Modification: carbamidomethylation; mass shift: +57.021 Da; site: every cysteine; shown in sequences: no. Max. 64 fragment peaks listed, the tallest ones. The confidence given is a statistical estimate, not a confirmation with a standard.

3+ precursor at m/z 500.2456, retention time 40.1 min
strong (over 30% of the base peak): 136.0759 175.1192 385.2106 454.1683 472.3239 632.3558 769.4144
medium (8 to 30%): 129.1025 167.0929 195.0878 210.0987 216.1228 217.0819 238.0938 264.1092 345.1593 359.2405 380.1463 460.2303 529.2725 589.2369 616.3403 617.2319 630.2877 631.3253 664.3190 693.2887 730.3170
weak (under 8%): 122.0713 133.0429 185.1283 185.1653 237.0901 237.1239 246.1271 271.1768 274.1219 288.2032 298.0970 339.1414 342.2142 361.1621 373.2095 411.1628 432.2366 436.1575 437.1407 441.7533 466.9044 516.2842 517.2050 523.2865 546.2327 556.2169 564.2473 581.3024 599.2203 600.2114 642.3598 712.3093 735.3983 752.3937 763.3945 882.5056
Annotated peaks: 175.1192 (y_1+ +R) | 288.2032 (y_2+ +L) | 359.2405 (y_3+ +A) | 472.3239 (y_4+ +L) | 632.3558 (y_5+ +C) | 769.4144 (y_6+ +H) | 385.2106 (y_6++) | 882.5056 (y_7+ +I) | 441.7533 (y_7++) | 523.2865 (y_8++ +Y) | 631.3253 (y_10++ +TD) | 466.9044 (y_11+++ +H) | 238.0938 (b_2+ +[+43.0058]-GH) | 339.1414 (b_3+ +T) | 454.1683 (b_4+ +D) | 617.2319 (b_5+ +Y) | 730.3170 (b_6+ +I) | 271.1768 (y_2-NH3+) | 342.2142 (y_3-NH3+) | 752.3937 (y_6-NH3+) | 436.1575 (b_4-H2O+) | 599.2203 (b_5-H2O+) | 712.3093 (b_6-H2O+) | 210.0987 (a_2+) | 589.2369 (a_5+) | 185.1283 (internal LA) | 217.0819 (internal TD) | 246.1271 (internal CL-CO) | 274.1219 (internal CL) | 298.0970 (internal HC) | 345.1593 (internal CLA) | 380.1463 (internal TDY) | 517.2050 (internal HTDY) | 133.0429 (C(cam) immonium) | 136.0759 (Y immonium)
Match: [+43.0058]-GHTDYIHCLALR - 99%
Modifications: carbamylation on the N-terminus
Formula: C64H99N21O19S
Mass error: +0.2 ppm
Share of listed intensity explained: 72%
Source protein: THO complex subunit 6 (THOC6, Q86W42)
Location: 166-177
Organism: Homo sapiens
Precursor neutral mass: 1497.715 Da
Stretches of unproven order: none

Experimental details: Sample origin: Homo sapiens. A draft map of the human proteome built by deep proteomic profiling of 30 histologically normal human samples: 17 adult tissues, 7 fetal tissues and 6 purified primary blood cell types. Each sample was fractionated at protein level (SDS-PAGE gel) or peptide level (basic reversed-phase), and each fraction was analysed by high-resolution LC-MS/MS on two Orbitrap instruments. The sample: clinical group: histologically normal; time: adult; material: monocytes; extract: basic reversed-phase peptide fractionation; method: basic reversed-phase fractionation, LTQ Orbitrap Elite; fraction: 27. Digestion was done with trypsin. Fragmentation by HCD.